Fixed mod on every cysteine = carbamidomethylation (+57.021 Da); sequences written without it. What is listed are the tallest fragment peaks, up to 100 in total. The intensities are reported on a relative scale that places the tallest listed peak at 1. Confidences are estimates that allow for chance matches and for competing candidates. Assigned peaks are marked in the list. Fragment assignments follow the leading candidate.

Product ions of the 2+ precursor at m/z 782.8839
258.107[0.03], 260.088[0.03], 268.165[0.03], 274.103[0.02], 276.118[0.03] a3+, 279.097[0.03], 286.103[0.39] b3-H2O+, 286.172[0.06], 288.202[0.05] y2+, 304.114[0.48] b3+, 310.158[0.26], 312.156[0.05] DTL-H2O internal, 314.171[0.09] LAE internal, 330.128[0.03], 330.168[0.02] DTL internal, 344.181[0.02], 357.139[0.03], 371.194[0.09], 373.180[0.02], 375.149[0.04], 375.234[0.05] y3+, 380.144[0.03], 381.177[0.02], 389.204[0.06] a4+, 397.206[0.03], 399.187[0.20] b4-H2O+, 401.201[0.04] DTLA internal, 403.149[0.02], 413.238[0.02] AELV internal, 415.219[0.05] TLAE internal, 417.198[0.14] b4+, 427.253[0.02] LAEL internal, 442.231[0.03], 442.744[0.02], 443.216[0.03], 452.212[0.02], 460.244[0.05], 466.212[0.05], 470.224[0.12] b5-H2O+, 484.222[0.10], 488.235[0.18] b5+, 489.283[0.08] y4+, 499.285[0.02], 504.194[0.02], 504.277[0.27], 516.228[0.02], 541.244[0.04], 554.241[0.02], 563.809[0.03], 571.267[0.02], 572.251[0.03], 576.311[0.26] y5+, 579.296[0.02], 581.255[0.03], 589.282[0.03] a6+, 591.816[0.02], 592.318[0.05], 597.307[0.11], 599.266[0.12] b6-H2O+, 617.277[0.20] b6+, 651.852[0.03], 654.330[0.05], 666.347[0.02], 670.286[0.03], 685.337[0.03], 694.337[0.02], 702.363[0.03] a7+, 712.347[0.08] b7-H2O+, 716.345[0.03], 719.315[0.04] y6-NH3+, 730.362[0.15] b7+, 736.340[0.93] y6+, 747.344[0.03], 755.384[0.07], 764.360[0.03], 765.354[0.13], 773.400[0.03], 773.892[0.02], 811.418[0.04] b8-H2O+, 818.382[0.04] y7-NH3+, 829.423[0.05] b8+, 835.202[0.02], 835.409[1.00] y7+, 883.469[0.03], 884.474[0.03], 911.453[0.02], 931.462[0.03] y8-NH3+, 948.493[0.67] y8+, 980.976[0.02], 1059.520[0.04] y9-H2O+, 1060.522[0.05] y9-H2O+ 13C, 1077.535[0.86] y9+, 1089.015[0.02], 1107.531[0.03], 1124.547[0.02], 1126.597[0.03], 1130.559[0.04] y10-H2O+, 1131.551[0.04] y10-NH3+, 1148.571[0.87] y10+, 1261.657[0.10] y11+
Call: SDTLAELVCSNSLR - almost certain
Elemental formula: C63H109N19O25S | Theoretical neutral mass: 1563.7563 Da | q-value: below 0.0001 | From protein: Methylenetetrahydrofolate--tRNA-(uracil-5-)-methyltransferase TrmFO (trmFO, Q9S449) | Species: Myxococcus xanthus | Observed mass: 1563.753 Da | Residues the ladder does not order: S1-T3, L13-R14

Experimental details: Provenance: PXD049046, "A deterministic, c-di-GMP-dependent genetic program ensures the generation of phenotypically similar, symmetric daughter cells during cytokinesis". This sample is of Myxococcus xanthus origin. Sample details: material: cells; treatment: biotin 100 µM and cephalexin 35 µg/ml; time: 4 h; medium: 1% CTT liquid medium; extract: streptavidin enrichment of biotinylated proteins, on-bead tryptic digest. Proteolysis: trypsin. Spectra were acquired by HCD fragmentation; the instrument was Orbitrap Exploris 480.